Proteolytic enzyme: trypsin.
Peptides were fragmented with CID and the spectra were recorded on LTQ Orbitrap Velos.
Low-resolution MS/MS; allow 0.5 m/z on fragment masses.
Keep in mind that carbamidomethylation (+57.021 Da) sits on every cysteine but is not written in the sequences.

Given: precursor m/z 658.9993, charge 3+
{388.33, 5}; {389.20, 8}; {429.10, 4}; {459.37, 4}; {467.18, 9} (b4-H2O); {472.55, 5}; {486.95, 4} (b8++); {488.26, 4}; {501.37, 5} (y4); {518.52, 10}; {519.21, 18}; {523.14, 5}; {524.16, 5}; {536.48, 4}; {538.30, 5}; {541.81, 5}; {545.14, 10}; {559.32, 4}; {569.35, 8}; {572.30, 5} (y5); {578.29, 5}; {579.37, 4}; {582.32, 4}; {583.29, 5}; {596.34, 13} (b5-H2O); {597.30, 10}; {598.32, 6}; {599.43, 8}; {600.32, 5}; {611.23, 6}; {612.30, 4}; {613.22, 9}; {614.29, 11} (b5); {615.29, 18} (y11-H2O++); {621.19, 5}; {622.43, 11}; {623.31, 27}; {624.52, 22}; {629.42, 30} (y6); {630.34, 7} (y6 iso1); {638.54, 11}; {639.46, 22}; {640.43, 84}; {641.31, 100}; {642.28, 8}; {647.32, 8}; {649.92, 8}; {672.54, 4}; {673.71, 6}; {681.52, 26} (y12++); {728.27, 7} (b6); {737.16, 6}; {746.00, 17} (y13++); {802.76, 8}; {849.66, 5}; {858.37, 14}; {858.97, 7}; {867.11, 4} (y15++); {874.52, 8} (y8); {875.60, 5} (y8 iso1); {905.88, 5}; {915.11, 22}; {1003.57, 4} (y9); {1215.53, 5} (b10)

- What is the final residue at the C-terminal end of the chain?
  Lysine (K)

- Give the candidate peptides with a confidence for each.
  EIELENPFENMGAQLLK
Confidence: very high
Also possible: nothing close